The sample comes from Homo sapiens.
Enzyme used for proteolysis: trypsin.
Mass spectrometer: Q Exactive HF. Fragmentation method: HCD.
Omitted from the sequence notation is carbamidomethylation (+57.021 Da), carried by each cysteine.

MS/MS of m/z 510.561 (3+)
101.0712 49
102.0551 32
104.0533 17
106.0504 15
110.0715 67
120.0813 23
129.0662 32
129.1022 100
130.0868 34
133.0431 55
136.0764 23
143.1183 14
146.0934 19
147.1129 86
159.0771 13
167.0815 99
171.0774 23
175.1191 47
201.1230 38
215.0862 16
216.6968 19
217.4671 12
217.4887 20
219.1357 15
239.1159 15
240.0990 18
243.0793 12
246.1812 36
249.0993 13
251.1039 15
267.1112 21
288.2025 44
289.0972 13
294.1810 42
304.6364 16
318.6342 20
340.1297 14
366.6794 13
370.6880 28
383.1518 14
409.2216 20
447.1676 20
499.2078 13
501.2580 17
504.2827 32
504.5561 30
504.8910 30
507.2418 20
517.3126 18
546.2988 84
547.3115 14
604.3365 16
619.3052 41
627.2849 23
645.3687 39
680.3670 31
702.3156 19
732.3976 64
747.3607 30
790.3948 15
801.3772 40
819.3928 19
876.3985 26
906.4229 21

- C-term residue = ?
  Arginine (R)

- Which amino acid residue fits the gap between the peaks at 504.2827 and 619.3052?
  The spacing comes out at 115.0225. That corresponds to aspartate (D), residue mass 115.0269.

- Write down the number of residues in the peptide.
  Residues: 12.

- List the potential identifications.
  QMQEHEQDSELR
ID confidence: almost certain, 99%

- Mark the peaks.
  - y1, 175.1191
- y2, 288.2025
- y4, 504.2827
- y5, 619.3052
- y6, 747.3607
- y7, 876.3985
- y8++, 507.2418
- y10-NH3++, 627.2849
- b2-NH3, 243.0793
- b5-H2O++, 318.6342
- b6-H2O++, 383.1518
- a1, 101.0712
- prec-H2O+++, 504.5561
- prec-NH3+++, 504.8910
- imm E, 102.0551
- imm M, 104.0533
- imm H, 110.0715

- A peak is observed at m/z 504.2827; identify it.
  It is y4 at m/z 504.2827: the last 4 residues (SELR), charge 1+.